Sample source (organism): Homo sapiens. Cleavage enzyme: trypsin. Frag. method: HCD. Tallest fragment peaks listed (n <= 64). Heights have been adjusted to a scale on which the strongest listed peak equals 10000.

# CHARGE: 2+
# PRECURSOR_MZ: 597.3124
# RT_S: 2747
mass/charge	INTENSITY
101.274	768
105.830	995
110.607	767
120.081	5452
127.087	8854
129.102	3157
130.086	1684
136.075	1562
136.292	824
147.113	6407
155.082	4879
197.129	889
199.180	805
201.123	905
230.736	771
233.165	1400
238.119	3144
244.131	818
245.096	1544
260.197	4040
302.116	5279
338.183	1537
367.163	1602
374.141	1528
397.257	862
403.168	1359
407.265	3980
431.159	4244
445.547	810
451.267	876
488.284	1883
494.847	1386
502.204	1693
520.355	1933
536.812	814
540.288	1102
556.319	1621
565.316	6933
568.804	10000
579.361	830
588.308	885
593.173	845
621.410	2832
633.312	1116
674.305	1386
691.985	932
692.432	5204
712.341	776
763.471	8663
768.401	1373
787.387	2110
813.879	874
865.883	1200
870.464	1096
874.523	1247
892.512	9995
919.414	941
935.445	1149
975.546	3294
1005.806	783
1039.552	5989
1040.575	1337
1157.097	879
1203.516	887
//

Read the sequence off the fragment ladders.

Charge 2+ and m/z 597.3124 put the neutral mass of the precursor at 1192.610 Da.

y series, C-terminal end first, starting from the mass of water plus a proton (19.018):
y1 147.113: +128.095 = K
y2 260.197: +113.084 = L/I
y3 407.265: +147.068 = F
y4 520.355: +113.090 = L/I
y6 692.432: +172.077 = a gap (could be A + T, in either order)
y7 763.471: +71.039 = A
y8 892.512: +129.041 = E
y9 1039.552: +147.040 = M(+15.99)
From the final y ion to the whole peptide (MH+): 154.07 = a gap (could be G + P, in either order)

Reading the b ions from the N-terminus, with a proton (1.007) as the start:
b2 155.082: +154.075 = a gap (could be G + P, in either order)
b3 302.116: +147.034 = M(+15.99)
b4 431.159: +129.043 = E

So far the sequence reads [154.075 Da]M[+15.9949]EA[172.077 Da]LFLK, with masses in place of the unread parts. I and L are not distinguished.

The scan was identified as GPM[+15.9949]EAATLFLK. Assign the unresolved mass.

Gap 154.075 -> GP (154.074)
Gap 172.077 -> AT (172.085)
Its calculated mass is 1192.616 Da, and the precursor gives 1192.610.

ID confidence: 99%
Marked peaks: 120.081 imm. F, 127.087 a2, 129.102 y1-H2O, 130.086 y1-NH3, 147.113 y1, 155.082 b2, 238.119 b3-CH4SO, 244.131 AAT internal, 245.096 PM[+15.9949] internal, 260.197 y2, 302.116 b3, 367.163 b4-CH4SO, 374.141 PM[+15.9949]E internal, 403.168 a4, 407.265 y3, 431.159 b4, 520.355 y4, 565.316 p-CH4SO++, 568.804 y10++, 588.308 p-H2O++, 692.432 y6, 763.471 y7, 892.512 y8, 975.546 y9-CH4SO, 1039.552 y9